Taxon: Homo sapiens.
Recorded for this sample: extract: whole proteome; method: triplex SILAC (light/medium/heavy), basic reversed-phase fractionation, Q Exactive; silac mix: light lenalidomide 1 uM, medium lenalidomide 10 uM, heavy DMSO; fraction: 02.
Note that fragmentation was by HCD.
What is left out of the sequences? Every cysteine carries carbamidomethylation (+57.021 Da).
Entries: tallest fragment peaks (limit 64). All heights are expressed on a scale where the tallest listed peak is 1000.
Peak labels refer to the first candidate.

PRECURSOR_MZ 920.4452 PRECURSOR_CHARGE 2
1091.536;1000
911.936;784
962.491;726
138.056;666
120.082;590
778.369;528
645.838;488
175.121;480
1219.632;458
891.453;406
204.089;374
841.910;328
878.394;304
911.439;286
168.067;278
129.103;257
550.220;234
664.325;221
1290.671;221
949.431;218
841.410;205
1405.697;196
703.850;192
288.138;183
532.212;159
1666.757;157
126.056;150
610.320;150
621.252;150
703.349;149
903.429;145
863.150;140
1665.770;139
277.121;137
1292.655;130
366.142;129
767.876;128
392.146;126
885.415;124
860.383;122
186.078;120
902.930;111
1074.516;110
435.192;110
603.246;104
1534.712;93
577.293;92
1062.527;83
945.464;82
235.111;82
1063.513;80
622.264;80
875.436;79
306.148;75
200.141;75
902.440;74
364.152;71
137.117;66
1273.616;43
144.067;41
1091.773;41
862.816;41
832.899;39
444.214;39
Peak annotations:
y1 +R: 175.121
y4 +CNK: 577.293
y5 +S: 664.325
y6 +N: 778.369
y7 +L: 891.453
y8 +A: 962.491
y9 +E: 1091.536
y10 +K: 1219.632
y10++: 610.320
y11 +A: 1290.671
y11++: 645.838
y12 +D: 1405.697
y12++: 703.349
y13++ +E: 767.876
y14++ +F: 841.410
b3 +ASF: 306.148
b4 +E: 435.192
b5 +D: 550.220
b6 +A: 621.252
b8 +KE: 878.394
b9 +A: 949.431
b10 +L: 1062.527
b15: 1665.770
y8-NH3: 945.464
y9-NH3: 1074.516
y14-NH3++: 832.899
b3-H2O: 288.138
b5-H2O: 532.212
b6-H2O: 603.246
b8-H2O: 860.383
precursor-H2O++: 911.439
precursor-NH3++: 911.936
int(AK): 200.141
int(SF): 235.111
int(FE): 277.121
int(SFE): 364.152
int(FED): 392.146
int(EDAK): 444.214
F immonium: 120.082
y12++ isotope: 703.850
y14++ isotope: 841.910
Call: ASFEDAKEALNSCNKR (confidence 0.99)
PTMs: only the fixed ones
Calculated monoisotopic mass: 1838.8581 Da
Precursor mass error: +9.6 ppm
Backbone bonds with an ion: 12 of 15
From protein: Nucleolin (NCL, P19338)
Species: Homo sapiens
Precursor neutral mass: 1838.876 Da